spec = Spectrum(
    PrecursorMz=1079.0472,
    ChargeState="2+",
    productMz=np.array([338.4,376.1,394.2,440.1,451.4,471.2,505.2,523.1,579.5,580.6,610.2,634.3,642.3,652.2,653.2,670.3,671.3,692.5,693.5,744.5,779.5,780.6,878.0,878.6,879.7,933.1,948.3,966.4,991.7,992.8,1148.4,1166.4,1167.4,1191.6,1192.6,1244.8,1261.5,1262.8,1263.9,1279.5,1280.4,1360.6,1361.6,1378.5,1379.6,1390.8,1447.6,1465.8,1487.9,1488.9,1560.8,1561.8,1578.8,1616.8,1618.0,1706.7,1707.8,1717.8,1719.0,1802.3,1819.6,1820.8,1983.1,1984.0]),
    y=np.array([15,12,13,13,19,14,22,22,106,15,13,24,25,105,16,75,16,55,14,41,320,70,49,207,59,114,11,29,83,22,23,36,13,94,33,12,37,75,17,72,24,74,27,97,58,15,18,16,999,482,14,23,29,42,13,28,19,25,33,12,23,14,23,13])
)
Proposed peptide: YEFTEPQAEAIVSLQLYR
Conf.: 99%
PTMs: none | Calculated mass: 2156.0790 Da | Cleavages seen: 13 of 17 | Neutral mass: 2156.080 Da | Residues the ladder does not order: Y1-E2, P6-Q7, E9-A10, L16-Y17
Labelled peaks: y13 (1487.9), y13+i (1488.9), y6 (779.5), y7 (878.6), y16^2 (933.1), y4 (579.5), b5-18 (652.2), b12 (1378.5), y10 (1191.6), y8 (991.7), b5 (670.3), y11 (1262.8), b12-18 (1360.6), b11 (1279.5), y6+i (780.6), y7+i (879.7), b12+i (1379.6), y5 (692.5), y14 (1616.8), y13^2 (744.5), b11-18 (1261.5), b10 (1166.4), y10+i (1192.6), b14 (1578.8), b8 (966.4), b15 (1706.7), a5 (642.3), y15 (1717.8), b11+i (1280.4), b10-18 (1148.4), b17 (1983.1), b14-17 (1561.8), y8+i (992.8), b15+i (1707.8), y3 (451.4), y11+i (1263.9), b13 (1465.8), b5+i (671.3), b5-18+i (653.2), y4+i (580.6), b14-18 (1560.8), y5+i (693.5), y14+i (1618.0), b17+i (1984.0), b10+i (1167.4)

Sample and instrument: This one is from Bacillus subtilis subsp. subtilis str. 168. Conditions of this sample: strain: 168; material: cells; medium: LB; extract: anti-FLAG affinity pull-down, in-gel tryptic digest. The protein sample was treated with trypsin for digestion. Mass spectrometer: Q Exactive Plus. Low-resolution MS/MS; allow 0.5 m/z on fragment masses.